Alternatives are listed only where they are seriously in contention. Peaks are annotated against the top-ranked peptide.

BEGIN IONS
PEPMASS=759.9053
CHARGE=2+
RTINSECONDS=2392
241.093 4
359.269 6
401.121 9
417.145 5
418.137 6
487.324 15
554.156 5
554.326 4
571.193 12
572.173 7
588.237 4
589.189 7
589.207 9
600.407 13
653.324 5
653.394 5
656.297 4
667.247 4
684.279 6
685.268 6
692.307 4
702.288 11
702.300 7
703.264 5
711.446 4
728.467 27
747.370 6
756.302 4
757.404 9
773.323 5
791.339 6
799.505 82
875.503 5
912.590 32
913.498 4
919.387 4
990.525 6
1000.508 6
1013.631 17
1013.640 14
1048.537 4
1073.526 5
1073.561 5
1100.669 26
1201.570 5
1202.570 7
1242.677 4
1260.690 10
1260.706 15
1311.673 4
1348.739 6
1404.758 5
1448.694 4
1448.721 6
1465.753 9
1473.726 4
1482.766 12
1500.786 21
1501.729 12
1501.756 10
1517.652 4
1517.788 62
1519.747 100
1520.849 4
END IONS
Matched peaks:
241.093 → b3-H2O
359.269 → y3
401.121 → b4-H2O
487.324 → y4
589.207 → b6-H2O
600.407 → y5
702.288 → b7-H2O
703.264 → b7-NH3
711.446 → y6-NH3
728.467 → y6
773.323 → b8-H2O
791.339 → b8
799.505 → y7
912.590 → y8
919.387 → b9
1013.631 → y9
1100.669 → y10
1242.677 → y11-H2O
1260.706 → y11
1404.758 → y13
Assignment: NGSC[+57.0215]STIAQLQLVK
Match probability: 99%
Molecular formula: C63H111N19O22S
Theoretical neutral mass: 1517.7872 Da
Mass error: +5.8 ppm
Share of listed intensity explained: 40%
Bond coverage: 10 of 13
Protein: Gliding motility protein (D1632_13405, A0A3M7LAW6)
Taxon: Chryseobacterium nematophagum

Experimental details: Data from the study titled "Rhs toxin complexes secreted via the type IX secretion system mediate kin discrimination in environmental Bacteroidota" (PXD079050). The sample was obtained from Chryseobacterium nematophagum. The peptides come from proteins digested with trypsin. The spectra were recorded on timsTOF HT.